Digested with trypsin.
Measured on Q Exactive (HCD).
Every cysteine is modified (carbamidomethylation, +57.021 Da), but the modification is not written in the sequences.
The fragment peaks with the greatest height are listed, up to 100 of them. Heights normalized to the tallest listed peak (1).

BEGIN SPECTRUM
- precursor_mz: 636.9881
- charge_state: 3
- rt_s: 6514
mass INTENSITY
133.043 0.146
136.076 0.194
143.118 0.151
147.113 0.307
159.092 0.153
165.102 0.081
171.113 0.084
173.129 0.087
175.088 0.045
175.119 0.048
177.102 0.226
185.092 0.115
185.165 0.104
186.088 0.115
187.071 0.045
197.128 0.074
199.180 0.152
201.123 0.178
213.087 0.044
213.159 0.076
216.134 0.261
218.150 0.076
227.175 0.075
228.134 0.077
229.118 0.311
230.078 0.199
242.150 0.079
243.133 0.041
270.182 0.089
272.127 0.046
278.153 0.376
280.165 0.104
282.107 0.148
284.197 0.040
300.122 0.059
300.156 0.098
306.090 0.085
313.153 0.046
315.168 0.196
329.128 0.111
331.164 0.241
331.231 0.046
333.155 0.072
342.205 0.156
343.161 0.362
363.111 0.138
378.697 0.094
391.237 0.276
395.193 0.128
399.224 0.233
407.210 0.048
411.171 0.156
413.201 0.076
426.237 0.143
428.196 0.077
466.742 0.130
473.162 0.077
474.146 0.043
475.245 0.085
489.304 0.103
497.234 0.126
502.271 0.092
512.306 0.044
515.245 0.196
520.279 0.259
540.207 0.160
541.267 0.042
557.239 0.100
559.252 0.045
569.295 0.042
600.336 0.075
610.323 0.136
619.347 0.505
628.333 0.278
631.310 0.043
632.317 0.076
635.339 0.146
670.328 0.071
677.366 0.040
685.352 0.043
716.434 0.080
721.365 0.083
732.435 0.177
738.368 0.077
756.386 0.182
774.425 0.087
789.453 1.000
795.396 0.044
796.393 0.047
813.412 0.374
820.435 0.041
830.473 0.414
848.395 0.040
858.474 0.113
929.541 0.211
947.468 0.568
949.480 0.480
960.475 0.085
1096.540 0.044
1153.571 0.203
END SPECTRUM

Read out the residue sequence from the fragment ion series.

In neutral form, the 3+ precursor at m/z 636.9881 has a mass of 1907.942 Da.

In the y series, reading runs from the C-terminus and begins at water plus a proton (19.018):
y1 147.113: +128.095 = K
y2 278.153: +131.040 = M
y3 391.237: +113.084 = L/I
y4 520.279: +129.042 = E
y5 619.347: +99.068 = V
y6 732.435: +113.088 = L/I
y7 789.453: +57.018 = G
y8 949.480: +160.027 = C(+57.02)
y10 1153.571: +204.091 = a gap, perhaps F + G
Gap from the last y ion to MH+: 755.38 = unidentified residues

From a start of one proton (1.007), the b ions read from the N-terminal end:
b2 216.134: +215.127 = a gap, perhaps K + S
b3 331.164: +115.030 = D
b5 515.245: +184.081 = a gap, perhaps P + S
b6 628.333: +113.088 = L/I
b7 756.386: +128.053 = Q
b8 813.412: +57.026 = G
b9 960.475: +147.063 = F

So far the sequence reads {215.127}D{184.081}LQGFCGLVELMK, with masses in place of the unread parts. Leu and Ile weigh the same, so both are written L.

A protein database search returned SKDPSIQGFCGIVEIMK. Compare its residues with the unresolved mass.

215.127: SK, 215.127 by calculation
184.081: PS, 184.085 by calculation
The peptide's calculated mass is 1907.949 Da.

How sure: 0.99
Fragment ions:
133.04: immonium C(cam)
143.12: int GI-CO
147.11: y1
171.11: int GI
173.13: int SI-CO
185.09: int PS
185.17: int IV-CO
186.09: int QG
201.12: int SI
213.09: int DP
213.16: int IV
216.13: b2
229.12: int VE
242.15: int IQ
243.13: int EI
270.18: int GIV
278.15: y2
313.15: b3-H2O
331.16: b3
333.16: int QGF
378.70: b7²⁺
391.24: y3
399.22: int GIVE
407.21: b8²⁺
413.20: int DPSI
426.24: int PSIQ
475.25: y8²⁺
497.23: b5-H2O
502.27: y4-H2O
515.25: b5
520.28: y4
600.34: a6
610.32: b6-H2O
619.35: y5
628.33: b6
631.31: parent-NH3³⁺
632.32: y11-H2O²⁺
732.44: y6
756.39: b7
789.45: y7
795.40: b8-H2O
813.41: b8
949.48: y8
960.48: b9
1153.57: y10